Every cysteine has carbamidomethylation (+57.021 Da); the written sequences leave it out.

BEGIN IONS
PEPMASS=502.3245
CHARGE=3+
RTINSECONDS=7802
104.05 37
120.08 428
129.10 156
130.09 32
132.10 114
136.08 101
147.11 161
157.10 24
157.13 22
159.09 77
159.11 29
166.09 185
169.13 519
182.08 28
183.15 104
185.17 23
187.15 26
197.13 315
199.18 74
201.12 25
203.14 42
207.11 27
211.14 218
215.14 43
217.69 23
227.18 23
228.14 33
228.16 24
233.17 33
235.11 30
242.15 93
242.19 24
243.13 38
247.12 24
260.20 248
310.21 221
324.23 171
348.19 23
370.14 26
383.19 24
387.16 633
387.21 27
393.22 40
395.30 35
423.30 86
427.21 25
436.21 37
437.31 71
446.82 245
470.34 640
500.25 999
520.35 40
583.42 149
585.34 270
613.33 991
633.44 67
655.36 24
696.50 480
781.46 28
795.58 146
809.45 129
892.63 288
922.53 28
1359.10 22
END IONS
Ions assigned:
147.11 → y1
260.20 → y2
187.15 → y3^2+
470.34 → y4
583.42 → y5
696.50 → y6
795.58 → y7
892.63 → y8
446.82 → y8^2+
387.16 → b3
500.25 → b4
613.33 → b5
809.45 → b7
922.53 → b8
129.10 → y1-H2O
130.09 → y1-NH3
242.19 → y2-H2O
370.14 → b3-NH3
585.34 → a5
781.46 → a7
169.13 → int PV-CO
183.15 → int LP-CO
197.13 → int PV
199.18 → int LL-CO
211.14 → int LP
227.18 → int LL
310.21 → int LPV
324.23 → int LLP
423.30 → int LLPV
437.31 → int LLPI
520.35 → int PVLLP
633.44 → int PVLLPI
ID: RDDLLPVLLPILK - near certain, 99%
Mods: none; Chemical formula: C71H125N17O18; Precursor error: +8.5 ppm; Share of listed intensity explained: 81%; Backbone bonds with an ion: 10 of 12; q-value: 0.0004; Measured neutral mass: 1503.952 Da; Specificity: one end was not made by the enzyme

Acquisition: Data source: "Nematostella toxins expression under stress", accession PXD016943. The sample originates from Nematostella vectensis. Sample details: material: whole polyps (3 females pooled); strain: North Carolina population; treatment: control (20 °C, normal conditions). Proteins were subjected to digestion with trypsin. MS2 spectra: HCD, acquired on Q Exactive.